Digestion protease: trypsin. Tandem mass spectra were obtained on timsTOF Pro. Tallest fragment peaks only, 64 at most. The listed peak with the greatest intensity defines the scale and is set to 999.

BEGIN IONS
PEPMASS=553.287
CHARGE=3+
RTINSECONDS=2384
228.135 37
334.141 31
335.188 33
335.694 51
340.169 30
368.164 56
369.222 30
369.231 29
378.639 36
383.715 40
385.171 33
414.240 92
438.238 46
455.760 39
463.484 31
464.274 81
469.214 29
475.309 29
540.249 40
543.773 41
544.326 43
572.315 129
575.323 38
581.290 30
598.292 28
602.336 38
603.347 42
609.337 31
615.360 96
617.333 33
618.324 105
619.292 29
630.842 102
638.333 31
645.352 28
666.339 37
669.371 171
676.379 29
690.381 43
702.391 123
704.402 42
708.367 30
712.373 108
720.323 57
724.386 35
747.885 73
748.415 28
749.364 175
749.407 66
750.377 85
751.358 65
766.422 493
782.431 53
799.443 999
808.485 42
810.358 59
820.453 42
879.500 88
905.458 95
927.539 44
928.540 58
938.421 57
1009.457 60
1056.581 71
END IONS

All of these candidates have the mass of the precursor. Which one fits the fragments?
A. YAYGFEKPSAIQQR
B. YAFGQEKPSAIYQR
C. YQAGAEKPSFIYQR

Answer: A
b and y ions matched to peaks: 11 for A, 2 for B and 1 for C.

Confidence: 99%
What each peak is: y4 (544.33) | y5 (615.36) | y6 (702.39) | y7 (799.44) | y8 (927.54) | y8(2+) (464.27) | y9 (1056.58) | y10(2+) (602.34) | y11(2+) (630.84) | y12(2+) (712.37) | y13(2+) (747.89) | y8-NH3(2+) (455.76) | internal GFE (334.14) | internal YGF (368.16)